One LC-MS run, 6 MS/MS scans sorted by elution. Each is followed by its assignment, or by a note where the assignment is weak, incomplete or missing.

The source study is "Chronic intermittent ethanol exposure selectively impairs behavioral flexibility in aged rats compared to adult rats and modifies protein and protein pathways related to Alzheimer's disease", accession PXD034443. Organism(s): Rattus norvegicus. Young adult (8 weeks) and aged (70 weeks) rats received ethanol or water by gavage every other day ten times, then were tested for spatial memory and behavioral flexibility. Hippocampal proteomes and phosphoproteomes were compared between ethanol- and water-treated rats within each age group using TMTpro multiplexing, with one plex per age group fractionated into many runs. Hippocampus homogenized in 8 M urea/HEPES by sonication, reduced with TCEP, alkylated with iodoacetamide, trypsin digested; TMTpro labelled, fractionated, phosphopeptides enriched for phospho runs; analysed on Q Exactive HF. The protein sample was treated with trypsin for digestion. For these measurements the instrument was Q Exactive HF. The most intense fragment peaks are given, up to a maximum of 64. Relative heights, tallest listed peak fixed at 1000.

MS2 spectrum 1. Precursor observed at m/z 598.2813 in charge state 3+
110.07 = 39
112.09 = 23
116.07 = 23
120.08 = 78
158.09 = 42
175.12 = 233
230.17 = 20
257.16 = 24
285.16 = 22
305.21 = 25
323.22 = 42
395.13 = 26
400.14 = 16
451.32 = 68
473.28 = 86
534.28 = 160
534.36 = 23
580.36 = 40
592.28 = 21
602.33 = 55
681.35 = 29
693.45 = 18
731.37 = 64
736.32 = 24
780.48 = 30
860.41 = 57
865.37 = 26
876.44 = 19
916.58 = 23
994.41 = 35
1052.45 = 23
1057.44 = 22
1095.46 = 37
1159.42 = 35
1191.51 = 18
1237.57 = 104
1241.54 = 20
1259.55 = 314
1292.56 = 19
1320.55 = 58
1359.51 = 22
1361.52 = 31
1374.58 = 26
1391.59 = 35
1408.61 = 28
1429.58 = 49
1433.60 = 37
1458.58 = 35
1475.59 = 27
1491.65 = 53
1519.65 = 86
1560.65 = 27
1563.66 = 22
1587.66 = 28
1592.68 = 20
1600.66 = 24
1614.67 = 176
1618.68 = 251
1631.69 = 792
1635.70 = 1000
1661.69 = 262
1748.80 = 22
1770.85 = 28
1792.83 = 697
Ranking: {"[+304.2071]-NDFTEEEEAQVR, carrying a sodium ion in place of a proton (+21.982 Da) at an undetermined site": "90%"}
Protein match: S-phase kinase-associated protein 1 (Skp1, Q6PEC4)
Ion assignments:
  175.12 y1
  473.28 y4
  602.33 y5
  731.37 y6
  860.41 y7
  1259.55 y10
  1374.58 y11
  534.28 b2
  681.35 b3
  1191.51 b7
  1320.55 b8
  1391.59 b9
  1519.65 b10
  158.09 y1-NH3
  257.16 y2-NH3
  994.41 y8-NH3
  1095.46 y9-NH3
  1241.54 y10-H2O
  1292.56 a8
  1491.65 a10
  592.28 p-H2O+++
  1792.83 p
  112.09 imm(R-NH3)
  120.08 imm(F)
  305.21 intact tag

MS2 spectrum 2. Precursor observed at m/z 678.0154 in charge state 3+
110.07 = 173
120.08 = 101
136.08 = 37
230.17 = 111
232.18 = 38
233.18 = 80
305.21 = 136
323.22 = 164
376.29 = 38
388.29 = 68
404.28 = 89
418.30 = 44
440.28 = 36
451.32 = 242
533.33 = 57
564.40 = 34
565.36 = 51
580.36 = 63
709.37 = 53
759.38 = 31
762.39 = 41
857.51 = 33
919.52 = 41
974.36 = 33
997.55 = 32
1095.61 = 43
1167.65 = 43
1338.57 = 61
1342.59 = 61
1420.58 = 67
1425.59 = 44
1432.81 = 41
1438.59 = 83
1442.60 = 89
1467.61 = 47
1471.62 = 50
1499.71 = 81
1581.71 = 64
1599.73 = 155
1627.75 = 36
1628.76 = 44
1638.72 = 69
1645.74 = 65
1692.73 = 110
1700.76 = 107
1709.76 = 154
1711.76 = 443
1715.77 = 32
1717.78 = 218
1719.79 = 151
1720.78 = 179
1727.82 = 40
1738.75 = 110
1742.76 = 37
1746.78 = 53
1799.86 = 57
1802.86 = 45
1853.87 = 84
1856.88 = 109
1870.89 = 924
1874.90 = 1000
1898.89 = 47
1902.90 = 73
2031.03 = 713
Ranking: unidentified

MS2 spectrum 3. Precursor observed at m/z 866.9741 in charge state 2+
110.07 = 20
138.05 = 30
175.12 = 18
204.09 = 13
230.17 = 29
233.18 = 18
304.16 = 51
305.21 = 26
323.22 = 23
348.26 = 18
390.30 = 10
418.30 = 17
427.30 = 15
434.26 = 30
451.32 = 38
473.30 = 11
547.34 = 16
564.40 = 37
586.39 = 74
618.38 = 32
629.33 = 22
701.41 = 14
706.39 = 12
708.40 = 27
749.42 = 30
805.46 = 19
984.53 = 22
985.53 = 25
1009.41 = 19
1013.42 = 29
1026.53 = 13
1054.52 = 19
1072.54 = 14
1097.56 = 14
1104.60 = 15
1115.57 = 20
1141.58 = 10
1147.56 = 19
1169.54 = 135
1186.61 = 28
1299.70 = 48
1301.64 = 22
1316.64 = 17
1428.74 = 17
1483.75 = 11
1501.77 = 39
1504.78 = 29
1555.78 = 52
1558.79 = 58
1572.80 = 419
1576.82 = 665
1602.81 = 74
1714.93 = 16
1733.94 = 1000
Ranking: {"[+304.2071]-ELAMPGEDLK[+304.2071] + a sodium ion in place of a proton (+21.982 Da) (site open)": "40%"}
Ion assignments:
  451.32 y1
  564.40 y2
  984.53 y6
  1115.57 y7
  1186.61 y8
  1299.70 y9
  434.26 b1
  547.34 b2
  618.38 b3
  749.42 b4
  1054.52 b7
  1169.54 b8
  1097.56 y7-H2O
  1026.53 a7
  305.21 intact tag
  985.53 y6 M+1

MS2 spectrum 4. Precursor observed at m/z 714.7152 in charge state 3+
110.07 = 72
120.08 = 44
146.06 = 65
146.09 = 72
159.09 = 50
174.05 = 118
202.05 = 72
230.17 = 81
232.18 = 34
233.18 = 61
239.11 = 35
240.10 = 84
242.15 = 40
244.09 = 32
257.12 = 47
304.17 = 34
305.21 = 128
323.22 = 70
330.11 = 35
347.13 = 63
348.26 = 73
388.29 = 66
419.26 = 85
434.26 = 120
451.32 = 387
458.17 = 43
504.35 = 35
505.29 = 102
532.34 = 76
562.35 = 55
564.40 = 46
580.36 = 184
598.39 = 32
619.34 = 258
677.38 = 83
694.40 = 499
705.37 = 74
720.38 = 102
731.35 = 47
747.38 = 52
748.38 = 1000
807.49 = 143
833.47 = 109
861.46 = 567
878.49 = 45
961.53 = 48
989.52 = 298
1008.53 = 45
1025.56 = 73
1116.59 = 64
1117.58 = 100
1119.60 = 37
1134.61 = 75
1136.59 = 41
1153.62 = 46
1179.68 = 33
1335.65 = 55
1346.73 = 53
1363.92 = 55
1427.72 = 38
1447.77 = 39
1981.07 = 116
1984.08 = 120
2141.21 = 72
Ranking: {"[+304.2071]-EANELQQW[+31.9898]INEK[+304.2071]": "90%"}
Modifications: a TMTpro tag on the N-terminus, dioxidation on W8 and a TMTpro tag on K12; Stretches of unproven order: none
Ion assignments:
  451.32 y1
  580.36 y2
  694.40 y3
  807.49 y4
  1025.56 y5
  1153.62 y6
  434.26 b1
  505.29 b2
  619.34 b3
  748.38 b4
  861.46 b5
  989.52 b6
  1117.58 b7
  1335.65 b8
  562.35 y2-H2O
  677.38 y3-NH3
  1008.53 y5-NH3
  1136.59 y6-NH3
  731.35 b4-NH3
  720.38 a4
  833.47 a5
  961.53 a6
  242.15 LQ internal
  244.09 NE internal
  257.12 QQ internal
  347.13 QW[+31.9898] internal
  159.09 imm(W)
  305.21 intact tag

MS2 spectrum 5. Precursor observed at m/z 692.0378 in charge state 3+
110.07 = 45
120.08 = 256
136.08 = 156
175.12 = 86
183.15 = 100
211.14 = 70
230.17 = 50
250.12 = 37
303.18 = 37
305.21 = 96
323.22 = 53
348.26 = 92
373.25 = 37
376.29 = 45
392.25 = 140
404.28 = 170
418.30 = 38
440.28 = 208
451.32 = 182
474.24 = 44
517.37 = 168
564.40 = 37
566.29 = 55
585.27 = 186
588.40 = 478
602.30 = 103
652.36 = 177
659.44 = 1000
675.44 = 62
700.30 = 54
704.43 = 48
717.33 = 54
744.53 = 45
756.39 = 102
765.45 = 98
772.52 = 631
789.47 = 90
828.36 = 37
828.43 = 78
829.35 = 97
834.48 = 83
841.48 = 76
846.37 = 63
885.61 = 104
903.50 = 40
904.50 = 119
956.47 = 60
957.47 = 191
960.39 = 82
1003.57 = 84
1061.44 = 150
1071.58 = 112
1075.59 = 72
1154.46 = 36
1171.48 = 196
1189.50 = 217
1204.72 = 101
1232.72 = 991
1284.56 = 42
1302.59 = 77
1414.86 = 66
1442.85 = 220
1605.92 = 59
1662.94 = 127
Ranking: unidentified

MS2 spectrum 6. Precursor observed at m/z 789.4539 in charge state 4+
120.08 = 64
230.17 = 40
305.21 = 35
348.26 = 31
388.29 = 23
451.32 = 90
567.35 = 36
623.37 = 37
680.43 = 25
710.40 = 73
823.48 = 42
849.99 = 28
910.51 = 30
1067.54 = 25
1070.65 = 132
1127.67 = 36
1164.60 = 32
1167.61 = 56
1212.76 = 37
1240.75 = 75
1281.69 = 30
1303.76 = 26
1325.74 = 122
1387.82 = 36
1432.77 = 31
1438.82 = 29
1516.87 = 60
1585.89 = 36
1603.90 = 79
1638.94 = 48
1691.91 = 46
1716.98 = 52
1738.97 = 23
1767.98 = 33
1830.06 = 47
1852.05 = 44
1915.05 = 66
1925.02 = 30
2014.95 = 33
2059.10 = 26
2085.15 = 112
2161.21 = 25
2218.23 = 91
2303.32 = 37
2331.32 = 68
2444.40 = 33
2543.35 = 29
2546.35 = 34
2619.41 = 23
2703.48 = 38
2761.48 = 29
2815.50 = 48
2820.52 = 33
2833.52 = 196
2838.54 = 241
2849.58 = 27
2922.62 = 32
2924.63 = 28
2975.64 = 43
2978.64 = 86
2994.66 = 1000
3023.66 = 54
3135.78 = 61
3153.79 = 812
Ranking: no confident match